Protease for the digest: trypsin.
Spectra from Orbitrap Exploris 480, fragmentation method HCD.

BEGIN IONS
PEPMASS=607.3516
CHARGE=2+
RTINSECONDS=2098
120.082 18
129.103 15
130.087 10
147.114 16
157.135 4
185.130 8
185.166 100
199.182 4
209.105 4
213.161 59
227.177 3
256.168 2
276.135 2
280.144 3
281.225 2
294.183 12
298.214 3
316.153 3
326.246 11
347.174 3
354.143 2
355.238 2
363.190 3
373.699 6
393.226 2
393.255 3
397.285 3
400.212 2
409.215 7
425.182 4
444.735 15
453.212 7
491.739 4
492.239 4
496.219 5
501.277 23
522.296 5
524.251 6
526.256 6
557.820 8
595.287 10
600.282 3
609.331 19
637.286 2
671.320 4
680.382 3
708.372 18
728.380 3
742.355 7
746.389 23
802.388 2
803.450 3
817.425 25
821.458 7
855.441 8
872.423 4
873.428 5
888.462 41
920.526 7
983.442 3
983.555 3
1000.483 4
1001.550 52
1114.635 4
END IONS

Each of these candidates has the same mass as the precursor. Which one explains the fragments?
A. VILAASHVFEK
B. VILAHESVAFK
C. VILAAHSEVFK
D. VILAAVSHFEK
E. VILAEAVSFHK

C, which is VILAAHSEVFK.

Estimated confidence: 99%
Ions assigned: 147.11 is y1 | 294.18 is y2 | 393.26 is y3 | 522.30 is y4 | 609.33 is y5 | 746.39 is y6 | 373.70 is y6++ | 817.43 is y7 | 409.22 is y7++ | 888.46 is y8 | 444.74 is y8++ | 1001.55 is y9 | 501.28 is y9++ | 1114.64 is y10 | 557.82 is y10++ | 213.16 is b2 | 326.25 is b3 | 397.29 is b4 | 821.46 is b8 | 920.53 is b9 | 129.10 is y1-H2O | 130.09 is y1-NH3 | 728.38 is y6-H2O | 400.21 is y7-H2O++ | 803.45 is b8-H2O | 185.17 is a2 | 157.14 is internal LA-CO | 185.13 is internal LA | 199.18 is internal IL-CO | 209.11 is internal AH | 227.18 is internal IL | 256.17 is internal LAA | 280.14 is internal AAH | 298.21 is internal ILA | 316.15 is internal SEV | 354.14 is internal HSE | 393.23 is internal LAAH | 425.18 is internal AHSE | 453.21 is internal HSEV | 120.08 is imm. F